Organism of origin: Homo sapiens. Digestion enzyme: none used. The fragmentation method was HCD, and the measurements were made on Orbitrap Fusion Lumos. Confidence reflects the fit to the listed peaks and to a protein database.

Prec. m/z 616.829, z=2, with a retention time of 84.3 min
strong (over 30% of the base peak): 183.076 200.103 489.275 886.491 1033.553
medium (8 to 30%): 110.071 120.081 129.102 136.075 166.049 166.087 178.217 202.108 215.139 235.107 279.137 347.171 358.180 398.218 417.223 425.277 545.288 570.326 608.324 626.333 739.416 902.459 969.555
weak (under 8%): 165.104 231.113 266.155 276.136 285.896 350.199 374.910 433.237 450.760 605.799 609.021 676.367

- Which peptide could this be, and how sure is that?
  AQFFIHPLM(+15.99)I
Confidence: near certain, 99%
Other possibilities: none in contention

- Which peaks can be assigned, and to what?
  279.137,y2
489.275,y4
626.333,y5
739.416,y6
886.491,y7
1033.553,y8
200.103,b2
347.171,b3
215.139,y2-CH4SO
425.277,y4-CH4SO
969.555,y8-CH4SO
183.076,b2-NH3
276.136,int QF
358.180,int PLM(+15.99)
398.218,int FIH
545.288,int FFIH
110.071,imm H
120.081,imm F

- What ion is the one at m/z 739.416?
  The annotation at m/z 739.416 is y6, which stands for the last 6 residues (IHPLMI), charge 1+.

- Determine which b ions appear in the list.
  b2 and b3.